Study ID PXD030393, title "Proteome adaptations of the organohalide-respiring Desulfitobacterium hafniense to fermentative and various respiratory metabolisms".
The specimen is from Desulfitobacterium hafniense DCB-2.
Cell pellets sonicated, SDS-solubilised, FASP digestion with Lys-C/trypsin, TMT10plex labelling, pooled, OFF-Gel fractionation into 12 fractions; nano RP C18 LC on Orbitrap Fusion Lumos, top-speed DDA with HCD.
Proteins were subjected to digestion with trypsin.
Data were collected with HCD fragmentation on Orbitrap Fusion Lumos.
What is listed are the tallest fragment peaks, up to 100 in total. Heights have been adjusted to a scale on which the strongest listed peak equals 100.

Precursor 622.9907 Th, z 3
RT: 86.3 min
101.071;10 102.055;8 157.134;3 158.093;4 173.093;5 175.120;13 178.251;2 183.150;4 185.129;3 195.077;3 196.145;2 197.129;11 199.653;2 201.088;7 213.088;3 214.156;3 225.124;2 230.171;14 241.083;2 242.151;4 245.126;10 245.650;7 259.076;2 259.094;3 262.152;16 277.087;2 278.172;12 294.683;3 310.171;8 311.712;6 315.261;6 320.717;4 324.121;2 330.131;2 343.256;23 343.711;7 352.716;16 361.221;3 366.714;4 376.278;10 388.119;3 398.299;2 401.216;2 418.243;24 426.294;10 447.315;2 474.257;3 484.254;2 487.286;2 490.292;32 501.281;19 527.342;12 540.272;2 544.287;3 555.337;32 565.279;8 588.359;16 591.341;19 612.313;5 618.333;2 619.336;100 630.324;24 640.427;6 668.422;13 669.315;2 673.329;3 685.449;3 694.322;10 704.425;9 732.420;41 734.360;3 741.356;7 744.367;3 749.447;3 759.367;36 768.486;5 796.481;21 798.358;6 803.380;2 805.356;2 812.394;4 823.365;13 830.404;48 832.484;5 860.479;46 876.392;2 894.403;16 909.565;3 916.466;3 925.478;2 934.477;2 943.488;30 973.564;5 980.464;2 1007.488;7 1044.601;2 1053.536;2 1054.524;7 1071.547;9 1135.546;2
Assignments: y1+ +R = 175.120, y2+ +S = 262.152, y3+ +V = 361.221, y4+ +G = 418.243, y5+ +M[Oxidation] = 565.279, y6+ +E = 694.322, y7+ +E = 823.365, y8+ +A = 894.403, y9+ +L = 1007.488, y10+ +Q = 1135.546, b1+ +[TMT6plex]-L = 343.256, b2+ +M[Oxidation] = 490.292, b3+ +E = 619.336, b4+ +I = 732.420, b5+ +Q = 860.479, b6+ +L = 973.564, b7+ +A = 1044.601, y1-NH3+ = 158.093, y2-NH3+ = 245.126, y4-NH3+ = 401.216, y5-CH4SO+ = 501.281, y6-CH4SO+ = 630.324, y7-CH4SO+ = 759.367, y7-H2O+ = 805.356, y8-CH4SO+ = 830.404, y8-H2O+ = 876.392, y9-CH4SO+ = 943.488, y10-CH4SO+ = 1071.547, b2-CH4SO+ = 426.294, b3-CH4SO+ = 555.337, b4-CH4SO+ = 668.422, b5-CH4SO+ = 796.481, b6-CH4SO+ = 909.565, a1+ = 315.261, a3+ = 591.341, a4+ = 704.425, a5+ = 832.484, internal-LA-CO = 157.134, internal-AE-CO = 173.093, internal-LA = 185.129, internal-AE = 201.088, internal-IQ-CO = 214.156, internal-EE-H2O = 241.083, internal-IQ = 242.151, internal-M[Oxidation]E-H2O = 259.076, internal-EE = 259.094, internal-M[Oxidation]E = 277.087, internal-AEE = 330.131, immonium Q = 101.071, immonium E = 102.055, cleaved tag = 230.171
Peptide matches:
* [TMT6plex]-LM[Oxidation]EIQLAEEM[Oxidation]GVSR	very strong
Mods: a TMT 6/10/11-plex tag on the N-terminus, oxidation on M2 and oxidation on M10 | Backbone bonds with an ion: 13 of 13 | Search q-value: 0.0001 | Taxon: Desulfitobacterium hafniense | Residues whose order the peaks leave open: none